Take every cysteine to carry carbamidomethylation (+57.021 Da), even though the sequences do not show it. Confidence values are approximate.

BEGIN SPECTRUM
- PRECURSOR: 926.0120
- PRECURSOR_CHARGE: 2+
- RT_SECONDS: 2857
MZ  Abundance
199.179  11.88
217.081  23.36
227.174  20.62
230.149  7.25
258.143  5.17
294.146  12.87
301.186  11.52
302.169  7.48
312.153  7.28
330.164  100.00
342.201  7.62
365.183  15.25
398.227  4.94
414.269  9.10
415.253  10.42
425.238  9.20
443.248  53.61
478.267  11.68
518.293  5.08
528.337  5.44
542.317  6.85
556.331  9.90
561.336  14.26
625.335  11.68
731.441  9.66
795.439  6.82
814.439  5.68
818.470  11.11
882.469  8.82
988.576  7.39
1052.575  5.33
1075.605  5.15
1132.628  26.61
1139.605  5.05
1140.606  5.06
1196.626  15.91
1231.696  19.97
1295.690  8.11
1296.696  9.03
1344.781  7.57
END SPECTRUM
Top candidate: TDILIVGSGISGLFLAM[Oxidation]K, 0.99
Mods: oxidation on M17
Formula: C84H143N19O25S
Error: -7.0 ppm
Intensity explained: 96%
Backbone bonds with an ion: 13 of 17
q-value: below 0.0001
Measured neutral mass: 1850.009 Da
Explained peaks:
- 294.146: y2
- 365.183: y3
- 478.267: y4
- 625.335: y5
- 795.439: y7
- 882.469: y8
- 1052.575: y10
- 1139.605: y11
- 1196.626: y12
- 1295.690: y13
- 217.081: b2
- 330.164: b3
- 443.248: b4
- 556.331: b5
- 230.149: y2-CH4SO
- 301.186: y3-CH4SO
- 414.269: y4-CH4SO
- 561.336: y5-CH4SO
- 731.441: y7-CH4SO
- 818.470: y8-CH4SO
- 988.576: y10-CH4SO
- 1075.605: y11-CH4SO
- 1132.628: y12-CH4SO
- 1231.696: y13-CH4SO
- 1344.781: y14-CH4SO
- 312.153: b3-H2O
- 425.238: b4-H2O
- 302.169: a3
- 415.253: a4
- 528.337: a5
- 199.179: int(IL-CO)
- 227.174: int(IL)
- 258.143: int(SGI)
- 342.201: int(DIL)
- 1140.606: y11 M+1
- 1296.696: y13 M+1

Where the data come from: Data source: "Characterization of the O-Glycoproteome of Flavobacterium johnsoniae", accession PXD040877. Organism(s): Flavobacterium johnsoniae UW101. Experimental condition: strain: UW101; material: soluble fraction; extract: SDS-PAGE gel bands, trypsin digest. The digest was prepared with trypsin. Spectrometer: Orbitrap Fusion Lumos.